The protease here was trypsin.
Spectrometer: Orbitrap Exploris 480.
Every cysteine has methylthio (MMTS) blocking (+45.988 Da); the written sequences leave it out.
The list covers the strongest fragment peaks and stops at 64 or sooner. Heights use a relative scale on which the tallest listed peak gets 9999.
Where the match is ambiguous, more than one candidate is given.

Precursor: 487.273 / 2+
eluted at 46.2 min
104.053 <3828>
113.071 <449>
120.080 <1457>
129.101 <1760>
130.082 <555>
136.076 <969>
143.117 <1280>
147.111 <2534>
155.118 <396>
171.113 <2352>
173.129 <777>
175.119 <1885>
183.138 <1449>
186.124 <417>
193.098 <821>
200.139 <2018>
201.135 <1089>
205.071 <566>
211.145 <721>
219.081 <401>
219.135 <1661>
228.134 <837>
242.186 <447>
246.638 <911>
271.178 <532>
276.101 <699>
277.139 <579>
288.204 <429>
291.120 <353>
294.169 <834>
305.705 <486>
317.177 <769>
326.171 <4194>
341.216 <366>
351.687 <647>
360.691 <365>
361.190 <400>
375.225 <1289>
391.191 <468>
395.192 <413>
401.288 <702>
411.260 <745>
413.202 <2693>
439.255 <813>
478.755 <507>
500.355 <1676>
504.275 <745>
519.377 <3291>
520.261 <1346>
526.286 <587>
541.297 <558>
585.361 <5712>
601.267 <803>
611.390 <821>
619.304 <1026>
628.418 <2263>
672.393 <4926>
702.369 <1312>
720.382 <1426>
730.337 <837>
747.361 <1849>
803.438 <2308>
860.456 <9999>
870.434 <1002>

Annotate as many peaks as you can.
[(147.111, "y1 +K"), (375.225, "y3 +DI"), (585.361, "y5 +PL"), (672.393, "y6 +S"), (803.438, "y7 +M"), (860.456, "y8 +G"), (171.113, "b2 +LG"), (129.101, "y1-18"), (242.186, "y2-18"), (143.117, "a2"), (478.755, "p-17^2+"), (276.101, "internal GMS"), (326.171, "internal PLD"), (413.202, "internal SPLD"), (439.255, "internal PLDI"), (104.053, "Imm-M")]

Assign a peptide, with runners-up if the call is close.
1. LGMSPLDIK (almost certain)
Further peaks fit a co-eluting peptide: RHPELSIQVILR (3+, m/z 487.63): y1 175.119, y2 288.204, b2 294.169, y3 401.288, y4 500.355, b4 520.261, y5 628.418, b6 720.382